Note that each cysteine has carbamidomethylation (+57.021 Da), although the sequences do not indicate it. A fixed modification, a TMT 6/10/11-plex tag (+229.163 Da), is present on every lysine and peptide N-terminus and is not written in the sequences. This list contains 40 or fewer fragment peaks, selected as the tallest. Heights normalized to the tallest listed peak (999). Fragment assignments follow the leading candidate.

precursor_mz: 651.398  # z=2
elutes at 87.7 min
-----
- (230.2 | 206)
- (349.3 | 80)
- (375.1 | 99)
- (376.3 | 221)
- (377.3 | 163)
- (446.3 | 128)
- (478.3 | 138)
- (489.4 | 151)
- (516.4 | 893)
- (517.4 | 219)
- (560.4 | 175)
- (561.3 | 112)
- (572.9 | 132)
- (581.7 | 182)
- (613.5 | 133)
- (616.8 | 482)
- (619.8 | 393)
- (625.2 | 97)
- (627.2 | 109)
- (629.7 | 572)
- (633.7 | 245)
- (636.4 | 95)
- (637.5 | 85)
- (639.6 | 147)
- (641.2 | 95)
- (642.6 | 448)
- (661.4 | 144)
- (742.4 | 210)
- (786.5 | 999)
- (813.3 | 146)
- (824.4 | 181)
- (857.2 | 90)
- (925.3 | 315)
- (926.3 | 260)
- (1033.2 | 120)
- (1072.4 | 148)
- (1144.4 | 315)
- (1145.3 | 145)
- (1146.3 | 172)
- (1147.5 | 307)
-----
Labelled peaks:
| m/z | ion |
|---|---|
| 376.3 | y1 |
| 489.4 | y2 |
| 560.4 | y3 |
| 661.4 | y4 |
| 824.4 | y5 |
| 925.3 | y6 |
| 478.3 | b2 |
| 641.2 | b3 |
| 742.4 | b4 |
| 813.3 | b5 |
| 349.3 | a1 |
| 613.5 | a3 |
| 642.6 | p-H2O²⁺ |
Suggested sequence: FTYTALK
ID confidence: 0.99
Also possible: none
Modified residues: only the fixed ones
Molecular formula: C57[13C]8H102N10[15N]2O15
Calculated monoisotopic mass: 1300.7797 Da
Backbone bonds with an ion: 6 of 6
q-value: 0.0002
Organism: Homo sapiens
Order not fixed by the main ion series: none

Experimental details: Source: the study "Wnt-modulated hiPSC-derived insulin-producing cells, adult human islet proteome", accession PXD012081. Source organism: Homo sapiens. Sample conditions: run type: fraction series; material: hiPSC-derived pancreatic endocrine cells and adult pancreatic islets (mixed in TMT pool); extract: basic pH reversed-phase peptide fraction. Proteins were proteolysed with trypsin. Precursors were fragmented using CID; instrument: Orbitrap Fusion. MS2 resolution: low (0.5 m/z tolerance).